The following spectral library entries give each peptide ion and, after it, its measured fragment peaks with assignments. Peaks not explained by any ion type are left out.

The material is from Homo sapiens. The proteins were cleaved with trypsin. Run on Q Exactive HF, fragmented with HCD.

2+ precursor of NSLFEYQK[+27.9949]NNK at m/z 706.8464
101.07 : 4224 <imm. Q>
102.06 : 2121 <imm. E>
120.08 : 6095 <imm. F>
129.10 : 9999 <y1-H2O>
130.09 : 2597 <y1-NH3>
136.08 : 6247 <imm. Y>
147.11 : 6353 <y1>
174.09 : 3176 <a2>
202.08 : 7633 <b2>
297.15 : 2761 <b3-H2O>
315.17 : 5854 <b3>
375.20 : 2353 <y3>
531.29 : 2567 <y4>
822.41 : 3954 <y6>
951.45 : 4274 <y7>
1098.52 : 5613 <y8>
How sure: 90%